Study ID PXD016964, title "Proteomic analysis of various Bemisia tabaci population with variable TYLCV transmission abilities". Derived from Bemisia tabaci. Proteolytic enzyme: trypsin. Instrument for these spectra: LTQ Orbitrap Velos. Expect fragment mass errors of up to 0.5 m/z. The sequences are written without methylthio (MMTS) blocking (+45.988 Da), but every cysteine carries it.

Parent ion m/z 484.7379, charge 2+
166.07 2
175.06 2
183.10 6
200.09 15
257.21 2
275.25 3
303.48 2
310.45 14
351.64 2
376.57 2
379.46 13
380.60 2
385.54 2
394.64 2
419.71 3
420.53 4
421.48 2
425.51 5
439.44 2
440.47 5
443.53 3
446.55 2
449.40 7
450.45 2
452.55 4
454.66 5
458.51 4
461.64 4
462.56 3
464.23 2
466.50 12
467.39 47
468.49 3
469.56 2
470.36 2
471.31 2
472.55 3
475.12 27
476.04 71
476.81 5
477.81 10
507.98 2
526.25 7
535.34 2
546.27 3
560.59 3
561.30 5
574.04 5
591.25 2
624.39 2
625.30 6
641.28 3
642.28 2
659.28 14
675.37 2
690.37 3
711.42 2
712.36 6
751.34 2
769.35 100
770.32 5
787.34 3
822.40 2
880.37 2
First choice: AQGSVTDYK
Match confidence: 99%
Elemental formula: C41H65N11O16; Monoisotopic mass: 967.4611 Da; Precursor mass error: +0.2 ppm; Matched intensity: 47%; Cleavages seen: 5 of 8; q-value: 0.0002; Protein: NADH:ubiquinone oxidoreductase intermediate-associated protein 30 domain-containing protein (BEMITA_LOCUS11897, A0A9P0CBZ4); Residues whose order the peaks leave open: A1-Q2, V5-D7
Identified fragments: y5 = 625.30, y6 +S = 712.36, y7 +G = 769.35, b2 +AQ = 200.09, b7 = 659.28, b8 +Y = 822.40, y7-H2O = 751.34, b2-NH3 = 183.10, b7-H2O = 641.28, p-H2O 2+ = 476.04, y7 isotope = 770.32